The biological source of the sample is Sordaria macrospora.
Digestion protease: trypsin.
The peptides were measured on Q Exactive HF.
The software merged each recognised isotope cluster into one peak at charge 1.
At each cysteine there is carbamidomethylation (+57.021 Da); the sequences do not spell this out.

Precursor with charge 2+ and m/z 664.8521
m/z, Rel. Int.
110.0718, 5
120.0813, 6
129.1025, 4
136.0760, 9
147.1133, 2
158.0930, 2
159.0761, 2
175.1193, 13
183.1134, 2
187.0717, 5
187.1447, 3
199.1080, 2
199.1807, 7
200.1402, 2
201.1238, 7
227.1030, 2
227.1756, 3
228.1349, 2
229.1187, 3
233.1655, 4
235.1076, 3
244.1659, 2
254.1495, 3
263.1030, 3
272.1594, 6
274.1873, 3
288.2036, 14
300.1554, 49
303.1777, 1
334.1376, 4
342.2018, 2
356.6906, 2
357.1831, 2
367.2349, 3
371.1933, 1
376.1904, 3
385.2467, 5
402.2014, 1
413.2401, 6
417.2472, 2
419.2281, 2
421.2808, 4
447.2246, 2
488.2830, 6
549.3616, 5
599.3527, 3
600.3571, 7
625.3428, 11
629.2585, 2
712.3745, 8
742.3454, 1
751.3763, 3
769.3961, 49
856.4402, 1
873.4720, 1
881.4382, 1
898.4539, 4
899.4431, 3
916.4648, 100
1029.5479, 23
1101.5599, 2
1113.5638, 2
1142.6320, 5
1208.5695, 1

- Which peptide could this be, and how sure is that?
  ADLIFGSHAELR - firm, 99%

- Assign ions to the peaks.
  110.0718: immonium H; 120.0813: immonium F; 158.0930: y1-NH3; 159.0761: a2; 175.1193: y1; 187.0717: b2; 199.1807: LI-CO internal; 201.1238: DL-CO internal; 227.1756: LI internal; 229.1187: DL internal; 272.1594: a3; 288.2036: y2; 300.1554: b3; 342.2018: DLI internal; 356.6906: y6²⁺; 385.2467: a4; 413.2401: b4; 417.2472: y3; 488.2830: y4; 625.3428: y5; 712.3745: y6; 769.3961: y7; 898.4539: y8-H2O; 899.4431: y8-NH3; 916.4648: y8; 1029.5479: y9; 1142.6320: y10

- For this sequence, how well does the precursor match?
  Theoretical m/z 664.8515; mass error +0.9 ppm.

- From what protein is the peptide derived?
  Catalase-peroxidase (katG, A0A8S8ZXI8), residues 659 to 670.